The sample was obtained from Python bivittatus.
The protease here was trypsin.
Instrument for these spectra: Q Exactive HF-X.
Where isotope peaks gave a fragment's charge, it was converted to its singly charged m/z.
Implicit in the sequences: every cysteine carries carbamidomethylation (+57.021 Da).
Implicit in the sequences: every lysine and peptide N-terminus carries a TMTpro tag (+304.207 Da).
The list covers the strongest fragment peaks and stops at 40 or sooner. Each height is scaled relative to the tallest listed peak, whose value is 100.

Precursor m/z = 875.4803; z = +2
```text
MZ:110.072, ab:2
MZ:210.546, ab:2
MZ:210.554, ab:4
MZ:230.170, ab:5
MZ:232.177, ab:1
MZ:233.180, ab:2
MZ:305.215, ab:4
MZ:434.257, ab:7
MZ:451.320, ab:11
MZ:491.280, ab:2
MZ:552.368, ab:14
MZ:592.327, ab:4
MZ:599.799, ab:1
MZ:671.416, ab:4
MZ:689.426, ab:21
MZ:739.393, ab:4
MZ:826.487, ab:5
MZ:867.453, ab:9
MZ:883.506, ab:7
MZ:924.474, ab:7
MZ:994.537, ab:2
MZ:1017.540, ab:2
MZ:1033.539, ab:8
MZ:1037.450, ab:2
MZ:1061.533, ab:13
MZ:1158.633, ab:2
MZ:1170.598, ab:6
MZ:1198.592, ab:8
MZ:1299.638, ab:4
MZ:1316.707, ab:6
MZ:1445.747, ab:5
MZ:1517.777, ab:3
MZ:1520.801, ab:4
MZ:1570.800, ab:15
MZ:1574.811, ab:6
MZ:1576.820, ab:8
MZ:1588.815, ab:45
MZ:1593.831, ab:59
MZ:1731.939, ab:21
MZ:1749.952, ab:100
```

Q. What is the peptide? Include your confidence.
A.
1) EGTFQGHHTK (confidence 99%)

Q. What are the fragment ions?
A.
- 110.072: immonium H
- 305.215: tag ion
- 434.257: b1
- 451.320: y1
- 491.280: b2
- 552.368: y2
- 592.327: b3
- 599.799: b8 2+
- 671.416: y3-H2O
- 689.426: y3
- 739.393: b4
- 826.487: y4
- 867.453: b5
- 883.506: y5
- 924.474: b6
- 994.537: y6-NH3
- 1033.539: a7
- 1061.533: b7
- 1158.633: y7
- 1170.598: a8
- 1198.592: b8
- 1299.638: b9
- 1316.707: y9
- 1749.952: precursor

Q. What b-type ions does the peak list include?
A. b1, b2, b3, b4, b5, b6, b7, b8 and b9.

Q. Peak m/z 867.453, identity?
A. Ion: b5. m/z: 867.453. Corresponds to the first 5 residues (EGTFQ), charge 1+.